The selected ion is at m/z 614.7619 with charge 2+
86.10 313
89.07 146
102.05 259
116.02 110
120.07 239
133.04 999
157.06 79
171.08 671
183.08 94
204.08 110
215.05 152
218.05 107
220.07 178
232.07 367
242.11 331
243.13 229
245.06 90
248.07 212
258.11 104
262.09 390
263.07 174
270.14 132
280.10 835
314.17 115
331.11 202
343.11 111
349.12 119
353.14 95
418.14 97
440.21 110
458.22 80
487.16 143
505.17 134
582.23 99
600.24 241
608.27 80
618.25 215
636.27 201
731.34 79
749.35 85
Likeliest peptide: C[Carbamidomethyl]STSSLLEAC[Carbamidomethyl]T (very high, 99%)
Bond coverage: 6 of 10; Organism: Homo sapiens; Specificity: one end was not made by the enzyme
Labelled peaks: 86.10 -> Imm-L/I | 102.05 -> y(1)-18 | 120.07 -> y(1) | 133.04 -> a(1) | 204.08 -> internal AC[Carbamidomethyl]-28 | 220.07 -> a(2) | 232.07 -> internal AC[Carbamidomethyl] | 243.13 -> internal LE | 248.07 -> b(2) | 262.09 -> y(2)-18 | 280.10 -> y(2) | 314.17 -> internal LEA | 331.11 -> b(3)-18 | 349.12 -> b(3) | 418.14 -> b(4)-18 | 505.17 -> b(5)-18 | 608.27 -> a(6) | 618.25 -> b(6)-18 | 636.27 -> b(6) | 731.34 -> b(7)-18 | 749.35 -> b(7)

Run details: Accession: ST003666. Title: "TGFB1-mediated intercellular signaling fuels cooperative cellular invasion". Species: Homo sapiens. Experimental condition: material: conditioned medium; strain: follower subpopulation. Cleaved with trypsin. Acquired on Thermo Orbitrap Fusion Lumos Tribrid with HCD.